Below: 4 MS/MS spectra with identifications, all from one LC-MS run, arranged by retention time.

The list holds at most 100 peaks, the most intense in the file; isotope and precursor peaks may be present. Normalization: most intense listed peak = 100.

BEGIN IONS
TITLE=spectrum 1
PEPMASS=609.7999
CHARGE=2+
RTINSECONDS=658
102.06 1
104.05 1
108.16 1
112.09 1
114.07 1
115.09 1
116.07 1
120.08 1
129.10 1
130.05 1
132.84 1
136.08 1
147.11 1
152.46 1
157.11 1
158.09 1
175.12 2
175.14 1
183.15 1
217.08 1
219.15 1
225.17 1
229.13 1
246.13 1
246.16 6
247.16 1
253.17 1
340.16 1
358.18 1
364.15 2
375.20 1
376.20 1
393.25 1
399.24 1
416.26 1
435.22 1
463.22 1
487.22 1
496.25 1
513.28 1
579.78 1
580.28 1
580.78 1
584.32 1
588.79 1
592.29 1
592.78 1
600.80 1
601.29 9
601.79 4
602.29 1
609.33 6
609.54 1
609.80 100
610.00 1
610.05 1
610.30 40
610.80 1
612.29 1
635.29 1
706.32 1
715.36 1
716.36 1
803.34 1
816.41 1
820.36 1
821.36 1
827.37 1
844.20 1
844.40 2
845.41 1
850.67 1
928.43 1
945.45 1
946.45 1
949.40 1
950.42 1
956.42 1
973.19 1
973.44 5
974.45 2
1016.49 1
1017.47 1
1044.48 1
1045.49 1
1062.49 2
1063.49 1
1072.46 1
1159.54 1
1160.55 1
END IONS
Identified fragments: 102.06 imm. E, 104.05 imm. M, 112.09 imm. R-NH3, 157.11 y1-H2O, 158.09 y1-NH3, 175.12 y1, 229.13 y2-NH3, 246.16 y2, 247.16 y2 13C, 253.17 b2-NH3, 375.20 y3, 376.20 y3 13C, 399.24 b3, 487.22 b8++, 496.25 b4-NH3, 513.28 b4, 584.32 b5, 600.80 precursor-H2O++, 601.29 precursor-NH3++, 601.79 precursor-NH3++ 13C, 602.29 precursor-NH3++ 13C2, 609.80 precursor++, 610.30 precursor++ 13C, 610.80 precursor++ 13C2, 635.29 y5, 706.32 y6, 715.36 b6, 716.36 b6 13C, 803.34 y7-NH3, 816.41 a7, 820.36 y7, 821.36 y7 13C, 827.37 b7-NH3, 844.40 b7, 845.41 b7 13C, 945.45 a8, 946.45 a8 13C, 949.40 y8, 956.42 b8-NH3, 973.44 b8, 974.45 b8 13C, 1016.49 a9, 1044.48 b9, 1045.49 b9 13C, 1062.49 y9, 1063.49 y9 13C
Possible identities:
1) RIENAMEEAR	99%

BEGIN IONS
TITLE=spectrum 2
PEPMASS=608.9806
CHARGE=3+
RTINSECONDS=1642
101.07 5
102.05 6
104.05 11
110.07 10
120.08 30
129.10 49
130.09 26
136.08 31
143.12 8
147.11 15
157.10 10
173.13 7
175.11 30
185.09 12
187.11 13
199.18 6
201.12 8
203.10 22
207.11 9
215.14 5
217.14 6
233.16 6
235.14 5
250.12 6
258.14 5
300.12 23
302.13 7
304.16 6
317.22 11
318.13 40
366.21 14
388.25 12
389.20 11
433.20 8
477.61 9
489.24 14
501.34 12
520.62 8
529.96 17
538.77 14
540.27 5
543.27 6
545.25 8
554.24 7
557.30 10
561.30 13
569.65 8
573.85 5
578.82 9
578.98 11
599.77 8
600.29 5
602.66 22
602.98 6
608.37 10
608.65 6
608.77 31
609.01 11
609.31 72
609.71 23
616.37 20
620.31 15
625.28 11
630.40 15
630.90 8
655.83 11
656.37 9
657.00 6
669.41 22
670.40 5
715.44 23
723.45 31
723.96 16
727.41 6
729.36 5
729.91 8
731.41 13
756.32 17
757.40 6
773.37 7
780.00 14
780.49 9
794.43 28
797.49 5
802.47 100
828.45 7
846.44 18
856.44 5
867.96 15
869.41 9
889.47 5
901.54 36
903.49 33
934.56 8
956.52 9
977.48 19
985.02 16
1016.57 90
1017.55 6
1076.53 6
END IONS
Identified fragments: 101.07 imm. Q, 102.05 imm. E, 104.05 imm. M, 129.10 y1-H2O, 130.09 y1-NH3, 136.08 imm. Y, 147.11 y1, 258.14 y2-H2O, 540.27 b5-NH3, 554.24 y4, 557.30 b5, 602.98 precursor-H2O+++, 625.28 y5, 656.37 b6, 756.32 y6, 828.45 b8, 869.41 y7, 956.52 b9
Possible identities:
1) KSLNNVTAQLMAYDEK	90%
Another precursor seems to contribute: TTDVSVDIAGLK (2+, m/z 609.84): 203.10 b2, 317.22 y3, 318.13 b3, 388.25 y4, 501.34 y5, 616.37 y6, 715.44 y7, 802.47 y8, 901.54 y9, 1016.57 y10

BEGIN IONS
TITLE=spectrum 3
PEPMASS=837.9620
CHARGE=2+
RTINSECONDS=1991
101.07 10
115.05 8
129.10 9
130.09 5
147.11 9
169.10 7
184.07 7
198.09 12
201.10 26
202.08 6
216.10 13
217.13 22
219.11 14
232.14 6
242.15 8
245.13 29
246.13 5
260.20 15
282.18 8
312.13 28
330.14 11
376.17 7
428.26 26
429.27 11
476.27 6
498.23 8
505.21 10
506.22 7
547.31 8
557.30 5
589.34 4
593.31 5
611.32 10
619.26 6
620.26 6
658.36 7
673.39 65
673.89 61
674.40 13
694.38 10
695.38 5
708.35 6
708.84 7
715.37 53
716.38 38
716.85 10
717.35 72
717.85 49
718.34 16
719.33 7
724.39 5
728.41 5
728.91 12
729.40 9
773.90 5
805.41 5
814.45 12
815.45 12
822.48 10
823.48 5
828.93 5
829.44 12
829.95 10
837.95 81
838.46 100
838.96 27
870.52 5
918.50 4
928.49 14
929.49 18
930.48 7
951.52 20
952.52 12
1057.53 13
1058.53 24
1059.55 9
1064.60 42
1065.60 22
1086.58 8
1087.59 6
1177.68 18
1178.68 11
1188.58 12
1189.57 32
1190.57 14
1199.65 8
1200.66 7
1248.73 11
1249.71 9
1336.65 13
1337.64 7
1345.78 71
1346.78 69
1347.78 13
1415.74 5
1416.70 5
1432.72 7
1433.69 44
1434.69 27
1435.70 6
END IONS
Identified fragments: 101.07 imm. Q, 115.05 b2, 129.10 y1-H2O, 130.09 y1-NH3, 147.11 y1, 184.07 b3-H2O, 202.08 b3, 260.20 y2, 282.18 int PAI, 312.13 b4-H2O, 330.14 b4, 476.27 y4, 498.23 b6, 547.31 y5, 589.34 y10++, 593.31 b7-H2O, 611.32 b7, 673.39 y12++, 673.89 y12++ 13C, 674.40 y12++ 13C2, 694.38 y6, 695.38 y6 13C, 708.35 b14++, 724.39 b8, 728.41 y13-H2O++, 728.91 y13-NH3++, 729.40 y13-NH3++ 13C, 822.48 y7, 823.48 y7 13C, 829.44 precursor-NH3++, 829.95 precursor-NH3++ 13C, 951.52 y8, 952.52 y8 13C, 1064.60 y9, 1065.60 y9 13C, 1177.68 y10, 1178.68 y10 13C, 1199.65 b12, 1248.73 y11, 1345.78 y12, 1346.78 y12 13C, 1347.78 y12 13C2, 1415.74 b14
Possible identities:
1) GGSQPAIIEKFASEIK	99%
Another precursor seems to contribute: GAIPFMENVGTEPVGR (2+, m/z 837.42): 232.14 y2, 242.15 b3, 428.26 y4, 557.30 y5, 658.36 y6, 715.37 y7, 814.45 y8, 928.49 y9, 1057.53 y10, 1188.58 y11

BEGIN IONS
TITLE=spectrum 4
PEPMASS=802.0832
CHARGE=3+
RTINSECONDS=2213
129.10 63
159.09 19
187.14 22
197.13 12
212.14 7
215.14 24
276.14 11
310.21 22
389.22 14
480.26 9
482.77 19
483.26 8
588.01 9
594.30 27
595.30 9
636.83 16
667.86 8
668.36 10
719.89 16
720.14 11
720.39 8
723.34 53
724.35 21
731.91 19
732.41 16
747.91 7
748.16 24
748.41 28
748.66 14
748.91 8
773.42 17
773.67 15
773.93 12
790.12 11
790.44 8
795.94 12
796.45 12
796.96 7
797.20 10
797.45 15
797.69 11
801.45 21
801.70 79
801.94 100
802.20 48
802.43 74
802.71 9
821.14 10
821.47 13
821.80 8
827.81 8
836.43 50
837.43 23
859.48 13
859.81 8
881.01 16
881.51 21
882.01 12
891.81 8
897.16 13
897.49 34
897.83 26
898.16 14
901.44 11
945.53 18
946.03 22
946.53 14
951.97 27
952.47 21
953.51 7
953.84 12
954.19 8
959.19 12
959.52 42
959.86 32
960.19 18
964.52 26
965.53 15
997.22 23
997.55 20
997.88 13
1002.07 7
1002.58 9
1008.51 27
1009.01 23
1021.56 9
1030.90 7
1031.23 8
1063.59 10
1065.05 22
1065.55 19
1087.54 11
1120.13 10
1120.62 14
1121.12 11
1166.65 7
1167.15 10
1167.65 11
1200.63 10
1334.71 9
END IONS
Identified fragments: 129.10 y1-H2O, 159.09 imm. W, 212.14 b2-CH4SO, 276.14 b2, 389.22 b3, 636.83 y12++, 901.44 y16++, 951.97 y17++, 952.47 y17++ 13C, 1008.51 y18++, 1009.01 y18++ 13C, 1065.05 y19++, 1065.55 y19++ 13C
Possible identities:
1) M(ox)KLITWLDDLRNDDVDIAGGK	90%

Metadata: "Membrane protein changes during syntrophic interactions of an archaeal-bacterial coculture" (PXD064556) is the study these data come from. Species in the dataset: Nitratidesulfovibrio vulgaris str. Hildenborough and Methanococcus maripaludis S2. Sample conditions: treatment: monoculture; material: whole cells; medium: CCMA medium, anaerobic, 37 °C; time: stationary phase. Protease: trypsin. These are HCD spectra acquired on Orbitrap Exploris 480.